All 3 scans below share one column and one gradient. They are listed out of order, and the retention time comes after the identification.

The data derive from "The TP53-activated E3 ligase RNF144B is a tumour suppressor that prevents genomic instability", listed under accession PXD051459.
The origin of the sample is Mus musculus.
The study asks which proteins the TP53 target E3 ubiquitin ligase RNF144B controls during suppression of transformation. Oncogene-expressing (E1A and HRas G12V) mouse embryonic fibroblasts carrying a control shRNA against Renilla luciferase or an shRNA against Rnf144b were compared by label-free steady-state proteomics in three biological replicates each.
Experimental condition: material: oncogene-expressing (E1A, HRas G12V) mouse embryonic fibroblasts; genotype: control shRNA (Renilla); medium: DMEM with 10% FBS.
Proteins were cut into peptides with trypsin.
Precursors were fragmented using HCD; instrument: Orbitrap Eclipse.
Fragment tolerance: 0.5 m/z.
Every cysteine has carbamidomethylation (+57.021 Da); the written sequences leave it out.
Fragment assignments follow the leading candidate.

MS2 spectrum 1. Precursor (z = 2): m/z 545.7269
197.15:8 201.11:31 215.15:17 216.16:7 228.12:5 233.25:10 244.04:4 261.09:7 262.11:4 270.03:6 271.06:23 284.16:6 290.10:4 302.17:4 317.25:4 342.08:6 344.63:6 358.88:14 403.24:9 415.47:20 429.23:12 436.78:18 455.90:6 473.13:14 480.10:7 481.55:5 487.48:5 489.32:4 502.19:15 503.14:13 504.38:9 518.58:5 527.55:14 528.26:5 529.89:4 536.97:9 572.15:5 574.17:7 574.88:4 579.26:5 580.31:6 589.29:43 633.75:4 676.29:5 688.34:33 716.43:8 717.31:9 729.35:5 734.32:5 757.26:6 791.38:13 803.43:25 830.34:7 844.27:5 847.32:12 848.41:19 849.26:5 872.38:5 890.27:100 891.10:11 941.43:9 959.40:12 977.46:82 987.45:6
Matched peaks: 890.27 = y8 | 977.46 = y9 | 589.29 = y5 | 688.34 = y6 | 201.11 = b2 | 803.43 = y7 | 271.06 = y2 | 502.19 = b5 | 429.23 = y4 | 959.40 = y9-H2O | 891.10 = y8 13C | 403.24 = b4 | 536.97 = prec-H2O(2+) | 342.08 = y3 | 872.38 = y8-H2O | 489.32 = y9(2+)
Candidate sequences: {"LSSDVCSAHD": "99%"}
Elution time: 18.0 minutes

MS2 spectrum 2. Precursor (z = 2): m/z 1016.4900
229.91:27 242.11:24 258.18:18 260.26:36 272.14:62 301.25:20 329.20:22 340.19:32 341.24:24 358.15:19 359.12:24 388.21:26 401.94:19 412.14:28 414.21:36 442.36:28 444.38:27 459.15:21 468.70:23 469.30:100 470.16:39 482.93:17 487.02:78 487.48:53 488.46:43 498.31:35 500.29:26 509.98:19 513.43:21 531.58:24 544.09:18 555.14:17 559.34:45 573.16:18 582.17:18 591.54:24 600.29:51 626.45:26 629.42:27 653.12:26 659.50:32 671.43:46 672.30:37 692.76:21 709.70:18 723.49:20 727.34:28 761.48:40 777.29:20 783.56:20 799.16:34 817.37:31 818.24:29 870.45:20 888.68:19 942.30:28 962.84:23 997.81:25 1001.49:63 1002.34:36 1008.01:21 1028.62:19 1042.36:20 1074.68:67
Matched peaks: 469.30 = b6-H2O | 487.02 = b6 | 600.29 = b7 | 671.43 = b8 | 559.34 = y5 | 761.48 = y7 | 470.16 = b6-H2O 13C | 260.26 = y2 | 412.14 = b5-H2O | 444.38 = y4 | 359.12 = b4 | 459.15 = a6
Candidate sequences: {"SAAEAGIATPGTEDSDDALLK": "99%"}
Elution time: 62.0 minutes

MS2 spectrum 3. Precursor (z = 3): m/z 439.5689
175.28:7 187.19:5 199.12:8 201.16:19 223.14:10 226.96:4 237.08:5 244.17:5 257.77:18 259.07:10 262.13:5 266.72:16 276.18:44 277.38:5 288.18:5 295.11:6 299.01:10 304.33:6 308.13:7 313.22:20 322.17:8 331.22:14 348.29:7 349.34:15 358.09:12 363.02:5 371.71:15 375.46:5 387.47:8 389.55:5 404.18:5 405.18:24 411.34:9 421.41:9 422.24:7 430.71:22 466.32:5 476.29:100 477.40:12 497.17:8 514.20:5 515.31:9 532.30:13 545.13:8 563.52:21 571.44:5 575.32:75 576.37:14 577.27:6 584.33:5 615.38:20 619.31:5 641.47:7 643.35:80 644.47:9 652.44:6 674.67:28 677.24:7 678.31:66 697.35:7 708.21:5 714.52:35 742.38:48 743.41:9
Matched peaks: 476.29 = y4 | 643.35 = b6 | 575.32 = y5 | 742.38 = b7 | 276.18 = y2 | 405.18 = y3 | 313.22 = b3-H2O or b6-H2O(2+) | 615.38 = y11(2+) | 371.71 = b7(2+) | 331.22 = b3 | 576.37 = y5 13C | 477.40 = y4 13C | 515.31 = b5 | 644.47 = b6 13C | 421.41 = b8(2+) | 743.41 = b7 13C | 497.17 = b5-H2O | 322.17 = b6(2+) | 288.18 = y5(2+)
Candidate sequences: {"SSRPSQVVAETR": "99%"}
Elution time: 12.3 minutes